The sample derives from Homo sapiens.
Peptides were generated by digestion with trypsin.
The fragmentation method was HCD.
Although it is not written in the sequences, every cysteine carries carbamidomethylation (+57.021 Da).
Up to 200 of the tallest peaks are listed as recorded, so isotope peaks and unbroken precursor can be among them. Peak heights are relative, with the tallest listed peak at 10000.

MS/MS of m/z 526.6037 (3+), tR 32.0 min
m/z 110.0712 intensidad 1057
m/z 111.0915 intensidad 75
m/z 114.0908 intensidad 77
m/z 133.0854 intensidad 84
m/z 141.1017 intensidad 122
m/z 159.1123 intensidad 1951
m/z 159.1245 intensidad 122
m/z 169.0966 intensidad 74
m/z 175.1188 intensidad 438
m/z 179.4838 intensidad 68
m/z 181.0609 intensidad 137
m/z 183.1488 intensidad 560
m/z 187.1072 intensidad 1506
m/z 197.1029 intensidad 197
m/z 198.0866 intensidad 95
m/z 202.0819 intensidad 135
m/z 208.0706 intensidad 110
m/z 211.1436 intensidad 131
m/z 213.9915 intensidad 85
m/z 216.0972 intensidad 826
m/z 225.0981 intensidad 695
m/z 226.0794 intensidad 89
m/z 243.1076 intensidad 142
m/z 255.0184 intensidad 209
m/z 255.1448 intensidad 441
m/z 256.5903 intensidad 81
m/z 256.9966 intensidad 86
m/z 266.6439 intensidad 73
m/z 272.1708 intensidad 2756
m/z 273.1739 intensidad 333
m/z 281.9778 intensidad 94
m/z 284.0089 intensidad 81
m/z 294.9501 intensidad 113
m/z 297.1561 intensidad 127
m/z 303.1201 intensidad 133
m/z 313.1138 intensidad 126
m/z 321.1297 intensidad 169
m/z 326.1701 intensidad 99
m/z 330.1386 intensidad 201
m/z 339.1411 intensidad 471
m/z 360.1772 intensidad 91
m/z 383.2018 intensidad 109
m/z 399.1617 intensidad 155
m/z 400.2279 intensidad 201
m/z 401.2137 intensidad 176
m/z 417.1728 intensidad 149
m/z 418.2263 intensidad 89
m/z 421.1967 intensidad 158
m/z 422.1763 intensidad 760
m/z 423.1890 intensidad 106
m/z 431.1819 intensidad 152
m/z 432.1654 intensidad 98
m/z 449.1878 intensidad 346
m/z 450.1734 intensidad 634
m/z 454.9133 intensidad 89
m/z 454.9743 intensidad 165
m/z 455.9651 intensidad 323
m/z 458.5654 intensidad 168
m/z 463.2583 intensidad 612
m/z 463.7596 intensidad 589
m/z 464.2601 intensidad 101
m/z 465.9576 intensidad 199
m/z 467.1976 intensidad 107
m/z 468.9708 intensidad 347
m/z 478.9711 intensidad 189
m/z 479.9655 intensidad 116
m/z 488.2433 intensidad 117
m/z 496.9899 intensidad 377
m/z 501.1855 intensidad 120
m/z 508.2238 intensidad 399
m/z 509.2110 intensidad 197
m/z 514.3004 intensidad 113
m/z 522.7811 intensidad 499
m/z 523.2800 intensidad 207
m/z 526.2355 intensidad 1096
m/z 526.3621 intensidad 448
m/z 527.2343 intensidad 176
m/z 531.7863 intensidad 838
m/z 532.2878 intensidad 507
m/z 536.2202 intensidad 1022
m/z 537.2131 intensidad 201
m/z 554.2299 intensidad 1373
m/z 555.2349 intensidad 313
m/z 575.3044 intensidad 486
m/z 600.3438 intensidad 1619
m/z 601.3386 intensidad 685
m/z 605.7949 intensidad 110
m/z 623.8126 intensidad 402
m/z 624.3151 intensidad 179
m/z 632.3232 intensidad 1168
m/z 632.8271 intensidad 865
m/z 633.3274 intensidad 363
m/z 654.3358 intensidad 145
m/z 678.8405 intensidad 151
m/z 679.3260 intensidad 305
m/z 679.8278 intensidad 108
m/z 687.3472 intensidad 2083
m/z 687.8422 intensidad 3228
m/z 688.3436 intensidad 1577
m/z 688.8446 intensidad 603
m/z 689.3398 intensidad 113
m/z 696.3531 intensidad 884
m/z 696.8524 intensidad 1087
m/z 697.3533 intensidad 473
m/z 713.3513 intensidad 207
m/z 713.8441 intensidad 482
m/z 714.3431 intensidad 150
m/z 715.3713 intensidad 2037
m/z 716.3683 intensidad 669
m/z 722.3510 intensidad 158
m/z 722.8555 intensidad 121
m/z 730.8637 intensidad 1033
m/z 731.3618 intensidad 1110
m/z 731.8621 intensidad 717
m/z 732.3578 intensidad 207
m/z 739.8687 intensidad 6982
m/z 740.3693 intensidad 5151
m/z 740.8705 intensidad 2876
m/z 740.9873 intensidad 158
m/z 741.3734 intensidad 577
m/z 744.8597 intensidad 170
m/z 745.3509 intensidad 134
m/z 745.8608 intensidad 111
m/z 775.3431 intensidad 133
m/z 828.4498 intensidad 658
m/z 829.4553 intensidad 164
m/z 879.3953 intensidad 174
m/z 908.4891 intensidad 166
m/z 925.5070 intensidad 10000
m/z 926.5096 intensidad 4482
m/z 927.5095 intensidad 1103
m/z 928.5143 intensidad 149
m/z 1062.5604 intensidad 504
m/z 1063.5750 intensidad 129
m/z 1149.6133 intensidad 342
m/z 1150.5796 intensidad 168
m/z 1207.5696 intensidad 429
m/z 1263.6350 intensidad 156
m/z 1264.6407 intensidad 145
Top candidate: VSQNSHPIN[+0.9840]SLQPR
Assignment confidence: leaning, 70%
Runners-up: VSQNSHPINSLQ[+0.9840]PR [doubtful, 30%]
Positional isomers that this scan does not fully resolve.
Measured neutral mass: 1576.789 Da
Peak assignments (top candidate):
110.0712 immonium H
159.1123 a2
169.0966 b2-18
175.1188 y1
183.1488 int. PI-28
187.1072 b2
197.1029 int. SH-28
198.0866 int. SQ-18
202.0819 int. NS
211.1436 int. PI
216.0972 int. SQ
225.0981 int. SH
243.1076 int. QN
255.1448 y2-17
272.1708 y2
273.1739 y2 13C
297.1561 b3-18
321.1297 int. NSH-18
326.1701 int. PIN[+0.9840]
330.1386 int. SQN
339.1411 int. NSH
383.2018 y3-17
400.2279 y3
417.1728 int. SQNS
463.2583 y8^2
463.7596 y8^2 13C
464.2601 y8^2 13C2
467.1976 int. QNSH
522.7811 y9-18^2
523.2800 y9-18^2 13C
531.7863 y9^2
532.2878 y9^2 13C
575.3044 y10^2
600.3438 y5
623.8126 y11-17^2
624.3151 y11-17^2 13C
632.3232 y11^2
632.8271 y11^2 13C
633.3274 y11^2 13C2
687.3472 y12-18^2
687.8422 y12-17^2
688.3436 y12-17^2 13C
688.8446 y12-17^2 13C2
689.3398 y12-17^2 13C3
696.3531 y12^2
696.8524 y12^2 13C
697.3533 y12^2 13C2
715.3713 y6
716.3683 y6 13C
730.8637 y13-18^2
731.3618 y13-17^2
731.8621 y13-17^2 13C
732.3578 y13-17^2 13C2
739.8687 y13^2
740.3693 y13^2 13C
740.8705 y13^2 13C2
741.3734 y13^2 13C3
828.4498 y7
829.4553 y7 13C
908.4891 y8-17
925.5070 y8
926.5096 y8 13C
927.5095 y8 13C2
928.5143 y8 13C3
1062.5604 y9
1263.6350 y11
1264.6407 y11 13C